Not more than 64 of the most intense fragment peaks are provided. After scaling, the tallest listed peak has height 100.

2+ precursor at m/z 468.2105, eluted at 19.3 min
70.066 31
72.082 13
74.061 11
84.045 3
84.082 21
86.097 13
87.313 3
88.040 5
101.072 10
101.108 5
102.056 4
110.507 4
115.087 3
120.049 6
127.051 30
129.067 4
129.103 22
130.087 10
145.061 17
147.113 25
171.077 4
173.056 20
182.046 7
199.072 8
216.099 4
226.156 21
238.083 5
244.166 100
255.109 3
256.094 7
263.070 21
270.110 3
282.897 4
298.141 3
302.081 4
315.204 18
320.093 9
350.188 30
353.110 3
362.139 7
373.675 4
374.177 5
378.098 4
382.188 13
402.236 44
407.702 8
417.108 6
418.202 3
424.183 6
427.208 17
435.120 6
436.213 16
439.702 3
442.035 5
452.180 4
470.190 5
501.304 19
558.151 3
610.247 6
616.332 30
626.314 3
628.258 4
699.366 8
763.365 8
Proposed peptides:
1) GDM(ox)DVSAPK, 0.99
Modifications: oxidation on M3 | Formula: C37H62N10O16S | Theoretical neutral mass: 934.4066 Da | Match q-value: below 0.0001
Identified fragments: 244.17 y2, 402.24 y4, 70.07 Imm-P, 350.19 y7-CH4SO(2+), 616.33 y6, 147.11 y1, 129.10 y1-H2O, 84.08 Imm-K-NH3, 263.07 internal-DM(ox), 226.16 y2-H2O, 173.06 b2, 501.30 y5, 315.20 y3, 145.06 a2, 436.21 prec-CH4SO(2+), 72.08 Imm-V, 382.19 y7(2+), 130.09 y1-NH3, 320.09 b3, 699.37 y7-CH4SO, 763.37 y7, 407.70 y8-CH4SO(2+), 256.09 b3-CH4SO, 362.14 internal-M(ox)DV, 417.11 b4-H2O, 435.12 b4, 470.19 b5-CH4SO, 88.04 Imm-D, 101.11 Imm-K, 302.08 b3-H2O, 373.68 y7-NH3(2+), 628.26 b7-CH4SO, 378.10 internal-DM(ox)D, 439.70 y8(2+)

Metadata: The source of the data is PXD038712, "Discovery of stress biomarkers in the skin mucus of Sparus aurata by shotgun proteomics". The sample analysed here came from Sparus aurata. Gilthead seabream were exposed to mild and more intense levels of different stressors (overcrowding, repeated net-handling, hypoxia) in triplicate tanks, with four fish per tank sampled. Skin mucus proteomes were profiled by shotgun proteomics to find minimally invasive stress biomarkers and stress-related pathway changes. Proteins were proteolysed with trypsin. The experiment used Q Exactive as its mass spectrometer.